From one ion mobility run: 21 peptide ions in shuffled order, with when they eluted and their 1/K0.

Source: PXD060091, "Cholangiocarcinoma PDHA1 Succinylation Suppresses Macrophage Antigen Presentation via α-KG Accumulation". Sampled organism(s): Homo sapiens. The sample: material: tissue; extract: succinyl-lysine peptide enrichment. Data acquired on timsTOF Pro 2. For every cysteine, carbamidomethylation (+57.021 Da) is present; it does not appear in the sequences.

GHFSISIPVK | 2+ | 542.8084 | 30.4 min | 0.857
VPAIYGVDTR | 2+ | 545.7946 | 25.0 min | 0.882
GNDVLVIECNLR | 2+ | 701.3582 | 35.9 min | 0.962
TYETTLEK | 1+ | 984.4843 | 10.7 min | 0.950
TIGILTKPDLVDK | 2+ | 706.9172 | 31.7 min | 1.021
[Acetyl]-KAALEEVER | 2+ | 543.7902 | 20.5 min | 0.864
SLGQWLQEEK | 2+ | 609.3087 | 32.5 min | 0.921
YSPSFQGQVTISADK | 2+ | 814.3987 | 27.1 min | 1.053
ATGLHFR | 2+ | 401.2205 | 10.7 min | 0.779
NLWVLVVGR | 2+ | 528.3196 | 50.4 min | 0.854
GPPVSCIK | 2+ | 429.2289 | 11.0 min | 0.765
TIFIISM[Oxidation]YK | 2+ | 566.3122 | 38.5 min | 0.901
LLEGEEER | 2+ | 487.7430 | 9.3 min | 0.845
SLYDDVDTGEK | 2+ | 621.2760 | 18.1 min | 0.908
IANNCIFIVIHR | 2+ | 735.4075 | 36.5 min | 1.016
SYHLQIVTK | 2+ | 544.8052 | 18.5 min | 0.861
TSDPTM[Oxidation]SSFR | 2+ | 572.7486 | 9.6 min | 0.853
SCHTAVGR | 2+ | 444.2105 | 0.4 min | 0.776
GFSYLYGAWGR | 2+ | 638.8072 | 43.3 min | 0.919
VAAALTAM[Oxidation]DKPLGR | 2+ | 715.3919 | 16.7 min | 1.041
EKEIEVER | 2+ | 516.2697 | 6.7 min | 0.835